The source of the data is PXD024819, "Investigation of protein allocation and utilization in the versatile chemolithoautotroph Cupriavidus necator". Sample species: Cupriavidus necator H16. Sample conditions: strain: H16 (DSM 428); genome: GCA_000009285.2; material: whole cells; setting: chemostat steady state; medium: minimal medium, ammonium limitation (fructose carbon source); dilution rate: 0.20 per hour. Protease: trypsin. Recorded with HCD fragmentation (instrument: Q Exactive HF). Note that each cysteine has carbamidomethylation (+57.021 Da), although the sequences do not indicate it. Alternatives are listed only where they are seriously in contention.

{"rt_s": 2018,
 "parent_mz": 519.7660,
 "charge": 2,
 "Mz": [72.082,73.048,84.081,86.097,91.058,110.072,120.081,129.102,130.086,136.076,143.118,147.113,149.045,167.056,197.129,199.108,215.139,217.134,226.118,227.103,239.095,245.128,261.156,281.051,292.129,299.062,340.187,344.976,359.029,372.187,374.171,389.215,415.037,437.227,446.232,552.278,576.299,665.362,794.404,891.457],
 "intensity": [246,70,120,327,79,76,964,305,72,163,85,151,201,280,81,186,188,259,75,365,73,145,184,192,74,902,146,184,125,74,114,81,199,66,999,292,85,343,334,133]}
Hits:
- FPEIYQNK [99%]
Calculated mass: 1037.5182 Da | Precursor mass error: -0.7 ppm | Backbone bonds with an ion: 7 of 7 | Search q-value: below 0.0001 | Source protein: NAD-reducing hydrogenase HoxS subunit alpha (hoxF, P22317) | Species: Cupriavidus necator | Precursor neutral mass: 1037.517 Da
Labelled peaks: {"imm(K-NH3)": 84.081, "imm(L/I)": 86.097, "imm(F)": 120.081, "y1-H2O": 129.102, "y1-NH3": 130.086, "imm(Y)": 136.076, "y1": 147.113, "PE-CO internal": 199.108, "a2": 217.134, "PE internal": 227.103, "b2": 245.128, "y2": 261.156, "YQ internal": 292.129, "PEI internal": 340.187, "y3-NH3": 372.187, "b3": 374.171, "y3": 389.215, "y7-H2O 2+": 437.227, "y7 2+": 446.232, "y4": 552.278, "y5": 665.362, "y6": 794.404, "y7": 891.457}